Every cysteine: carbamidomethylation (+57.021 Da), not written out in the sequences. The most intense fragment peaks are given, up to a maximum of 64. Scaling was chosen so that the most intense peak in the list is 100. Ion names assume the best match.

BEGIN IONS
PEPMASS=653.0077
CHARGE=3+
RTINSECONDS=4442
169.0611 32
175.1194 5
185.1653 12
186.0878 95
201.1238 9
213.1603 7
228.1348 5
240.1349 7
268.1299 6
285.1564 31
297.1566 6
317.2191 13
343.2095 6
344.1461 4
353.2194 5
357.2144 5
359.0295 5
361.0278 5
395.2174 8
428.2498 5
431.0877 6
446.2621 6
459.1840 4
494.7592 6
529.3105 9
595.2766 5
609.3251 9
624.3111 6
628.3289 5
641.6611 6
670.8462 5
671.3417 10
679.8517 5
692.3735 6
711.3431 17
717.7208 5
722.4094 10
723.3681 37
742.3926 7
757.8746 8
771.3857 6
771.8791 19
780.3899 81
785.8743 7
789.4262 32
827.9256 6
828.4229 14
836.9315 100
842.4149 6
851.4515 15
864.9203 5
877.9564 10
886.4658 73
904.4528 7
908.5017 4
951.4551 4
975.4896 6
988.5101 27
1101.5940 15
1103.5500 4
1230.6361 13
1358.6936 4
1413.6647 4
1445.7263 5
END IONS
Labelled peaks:
m/z 317.2191: y3 +GLK
m/z 446.2621: y4 +E
m/z 609.3251: y5 +Y
m/z 722.4094: y6 +L
m/z 851.4515: y7 +E
m/z 988.5101: y8 +H
m/z 494.7592: y8++
m/z 1101.5940: y9 +L
m/z 1230.6361: y10 +E
m/z 1358.6936: y11 +Q
m/z 679.8517: y11++
m/z 1445.7263: y12 +S
m/z 723.3681: y12++
m/z 780.3899: y13++ +N
m/z 836.9315: y14++ +L
m/z 886.4658: y15++ +V
m/z 186.0878: b2 +GQ
m/z 285.1564: b3 +V
m/z 428.2498: y4-H2O
m/z 670.8462: y11-H2O++
m/z 671.3417: y11-NH3++
m/z 771.3857: y13-H2O++
m/z 771.8791: y13-NH3++
m/z 827.9256: y14-H2O++
m/z 828.4229: y14-NH3++
m/z 877.9564: y15-NH3++
m/z 169.0611: b2-NH3
m/z 268.1299: b3-NH3
m/z 228.1348: int QV
m/z 459.1840: int NSQE
Potential peptides: {"GQVLNSQELHELYEGLK": "99%"}
Modifications: none; Monoisotopic mass: 1955.9953 Da; Matched intensity: 73%; Backbone bonds with an ion: 13 of 16; Order not fixed by the main ion series: G1-Q2, G15-K17
Probably mixed in: LVQAAQMLQADPYSVPAR (3+), giving y1 175.1194, b2 213.1603, y3 343.2095, y5 529.3105, y6 692.3735, b7 742.3926, y7 789.4262, y8 904.4528, y9 975.4896, y10 1103.5500

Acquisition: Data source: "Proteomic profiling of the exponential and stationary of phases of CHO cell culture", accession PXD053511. The biological source of the sample is Cricetulus griseus. Sample conditions: strain: CHO-K1GS (non-antibody producing); material: cell pellet; medium: CD FortiCHO with 4 mM L-glutamine; treatment: cycloheximide before harvest; dose: 100 µg/ml for 5 min; time: 96 h (exponential phase). The digest was prepared with trypsin. The instrument in this experiment was Orbitrap Eclipse; ions were fragmented by HCD.